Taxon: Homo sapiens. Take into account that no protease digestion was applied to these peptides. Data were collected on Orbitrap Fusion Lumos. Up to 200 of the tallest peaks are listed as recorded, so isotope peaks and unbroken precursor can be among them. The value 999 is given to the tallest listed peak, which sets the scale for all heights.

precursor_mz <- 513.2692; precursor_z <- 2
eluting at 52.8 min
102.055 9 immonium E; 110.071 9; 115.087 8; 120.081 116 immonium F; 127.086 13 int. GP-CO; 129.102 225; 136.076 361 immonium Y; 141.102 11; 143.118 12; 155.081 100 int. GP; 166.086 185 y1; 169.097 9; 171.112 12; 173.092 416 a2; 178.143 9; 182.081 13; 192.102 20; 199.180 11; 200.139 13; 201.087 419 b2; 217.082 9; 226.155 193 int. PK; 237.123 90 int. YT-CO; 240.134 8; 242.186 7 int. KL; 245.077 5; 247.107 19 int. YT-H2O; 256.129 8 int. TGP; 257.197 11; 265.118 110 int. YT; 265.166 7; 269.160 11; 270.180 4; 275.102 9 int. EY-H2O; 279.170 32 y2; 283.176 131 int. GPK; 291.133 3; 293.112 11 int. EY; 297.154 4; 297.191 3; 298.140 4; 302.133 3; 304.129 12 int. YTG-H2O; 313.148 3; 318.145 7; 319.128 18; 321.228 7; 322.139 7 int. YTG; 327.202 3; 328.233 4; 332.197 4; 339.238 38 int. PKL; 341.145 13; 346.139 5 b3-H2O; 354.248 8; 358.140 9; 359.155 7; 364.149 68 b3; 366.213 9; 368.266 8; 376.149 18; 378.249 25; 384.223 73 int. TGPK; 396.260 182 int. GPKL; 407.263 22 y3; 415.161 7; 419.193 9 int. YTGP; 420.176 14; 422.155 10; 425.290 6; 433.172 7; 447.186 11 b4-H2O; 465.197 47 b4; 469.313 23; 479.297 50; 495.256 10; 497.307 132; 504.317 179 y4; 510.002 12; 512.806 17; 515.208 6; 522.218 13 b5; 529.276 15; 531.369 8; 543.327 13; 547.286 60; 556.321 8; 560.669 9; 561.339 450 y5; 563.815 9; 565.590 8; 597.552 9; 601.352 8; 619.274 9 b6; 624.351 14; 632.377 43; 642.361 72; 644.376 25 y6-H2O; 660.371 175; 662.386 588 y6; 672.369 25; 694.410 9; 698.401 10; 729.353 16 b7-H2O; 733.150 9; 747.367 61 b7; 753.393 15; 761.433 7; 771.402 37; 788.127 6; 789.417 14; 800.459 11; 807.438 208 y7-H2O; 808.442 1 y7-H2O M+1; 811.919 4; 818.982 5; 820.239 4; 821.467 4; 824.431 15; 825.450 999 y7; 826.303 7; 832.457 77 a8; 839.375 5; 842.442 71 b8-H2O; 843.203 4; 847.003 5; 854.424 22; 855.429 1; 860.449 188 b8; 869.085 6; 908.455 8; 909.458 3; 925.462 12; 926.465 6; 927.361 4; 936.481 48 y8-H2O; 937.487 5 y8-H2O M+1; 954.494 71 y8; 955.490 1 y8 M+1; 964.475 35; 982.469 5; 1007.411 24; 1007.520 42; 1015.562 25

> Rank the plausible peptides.
1. AEYTGPKLF [99%]

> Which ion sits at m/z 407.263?
At m/z 407.263 the ion is y3, which denotes the last 3 residues (KLF), charge 1+.

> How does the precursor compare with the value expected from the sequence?
The m/z should be 513.2687 in theory, so the error is +0.9 ppm.

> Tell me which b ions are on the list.
b2, b3, b4, b5, b6, b7 and b8.

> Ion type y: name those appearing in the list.
y1, y2, y3, y4, y5, y6, y7 and y8.